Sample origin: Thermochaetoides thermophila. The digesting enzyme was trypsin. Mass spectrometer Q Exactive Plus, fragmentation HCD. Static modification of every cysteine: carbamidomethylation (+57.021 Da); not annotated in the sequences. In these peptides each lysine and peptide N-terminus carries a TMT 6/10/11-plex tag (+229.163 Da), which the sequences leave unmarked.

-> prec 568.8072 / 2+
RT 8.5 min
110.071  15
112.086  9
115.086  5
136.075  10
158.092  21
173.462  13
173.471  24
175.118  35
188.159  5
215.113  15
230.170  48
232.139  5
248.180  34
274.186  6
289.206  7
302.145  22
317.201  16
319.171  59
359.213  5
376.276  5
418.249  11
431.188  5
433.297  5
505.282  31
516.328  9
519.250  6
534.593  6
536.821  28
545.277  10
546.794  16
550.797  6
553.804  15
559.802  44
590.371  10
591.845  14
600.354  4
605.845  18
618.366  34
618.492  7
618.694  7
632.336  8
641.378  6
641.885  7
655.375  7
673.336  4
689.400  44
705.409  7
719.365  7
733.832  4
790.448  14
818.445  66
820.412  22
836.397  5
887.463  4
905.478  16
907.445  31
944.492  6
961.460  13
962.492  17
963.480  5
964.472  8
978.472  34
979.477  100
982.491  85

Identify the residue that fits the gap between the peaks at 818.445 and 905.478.
It works out to 87.033, which fits serine (S) (residue mass 87.032).

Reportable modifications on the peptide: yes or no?
Modifications to report: none.

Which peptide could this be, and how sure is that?
STSIAESGR [99%]

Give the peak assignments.
m/z 112.086: Imm-R-NH3
m/z 158.092: y_1-NH3
m/z 175.118: y_1
m/z 215.113: y_2-NH3
m/z 230.170: tag ion
m/z 232.139: y_2
m/z 289.206: a_1
m/z 302.145: y_3-NH3
m/z 317.201: b_1
m/z 319.171: y_3
m/z 418.249: b_2
m/z 431.188: y_4-NH3
m/z 505.282: b_3
m/z 519.250: y_5
m/z 559.802: parent-H2O++
m/z 590.371: a_4
m/z 600.354: b_4-H2O
m/z 618.366: b_4
m/z 632.336: y_6
m/z 689.400: b_5
m/z 719.365: y_7
m/z 790.448: a_6
m/z 818.445: b_6
m/z 820.412: y_8
m/z 887.463: b_7-H2O
m/z 905.478: b_7
m/z 944.492: b_8-H2O
m/z 962.492: b_8

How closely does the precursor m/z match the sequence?
Expected m/z 568.8091; deviation -3.3 ppm.

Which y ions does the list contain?
y1, y2, y3, y5, y6, y7 and y8.

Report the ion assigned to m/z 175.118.
The ion at m/z 175.118 is y_1, corresponding to the last residue (R), charge 1+.

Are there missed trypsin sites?
The peptide contains none.